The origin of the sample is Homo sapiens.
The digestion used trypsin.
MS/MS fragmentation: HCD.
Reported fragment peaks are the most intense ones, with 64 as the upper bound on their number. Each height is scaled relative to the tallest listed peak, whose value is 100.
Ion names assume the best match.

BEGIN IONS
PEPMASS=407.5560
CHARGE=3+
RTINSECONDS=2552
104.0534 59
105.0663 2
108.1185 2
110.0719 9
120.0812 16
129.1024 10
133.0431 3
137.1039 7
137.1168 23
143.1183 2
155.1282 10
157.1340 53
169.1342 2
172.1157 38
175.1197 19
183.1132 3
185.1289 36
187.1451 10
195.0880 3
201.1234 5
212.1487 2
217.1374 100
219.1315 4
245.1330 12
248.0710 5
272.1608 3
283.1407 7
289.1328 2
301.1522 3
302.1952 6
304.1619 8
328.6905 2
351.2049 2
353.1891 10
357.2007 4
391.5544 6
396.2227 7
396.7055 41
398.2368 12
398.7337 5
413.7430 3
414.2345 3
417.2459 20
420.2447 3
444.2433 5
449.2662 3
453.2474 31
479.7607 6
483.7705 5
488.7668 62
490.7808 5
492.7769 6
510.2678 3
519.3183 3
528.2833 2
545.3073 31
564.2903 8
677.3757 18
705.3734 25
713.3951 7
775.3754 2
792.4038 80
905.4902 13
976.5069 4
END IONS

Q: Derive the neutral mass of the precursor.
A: 1219.646 Da = 3 × (m/z − 1.00728).

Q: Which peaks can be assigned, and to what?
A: 104.0534 (M immonium); 133.0431 (C(cam) immonium); 157.1340 (LA-CO internal); 175.1197 (y1); 183.1132 (LS-H2O internal); 185.1289 (LA internal); 201.1234 (LS internal); 217.1374 (a2); 245.1330 (b2); 248.0710 (SC[+57.0215] internal); 272.1608 (ALS internal); 289.1328 (C[+57.0215]K internal); 304.1619 (y2); 353.1891 (y5++); 396.7055 (y6++); 417.2459 (y3); 444.2433 (y7-H2O++); 453.2474 (y7++); 479.7607 (y8-H2O++); 488.7668 (y8++); 545.3073 (y9++); 705.3734 (y5); 775.3754 (y6-NH3); 792.4038 (y6); 905.4902 (y7)

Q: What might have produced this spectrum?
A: MLALSC[+57.0215]KLER
Probability: 0.99

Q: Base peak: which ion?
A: Peak at m/z 217.1374, assigned a2: the first 2 residues (ML), charge 1+, minus CO.

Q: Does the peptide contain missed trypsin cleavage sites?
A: Number missed: 1, directly after K7.

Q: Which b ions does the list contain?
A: b2.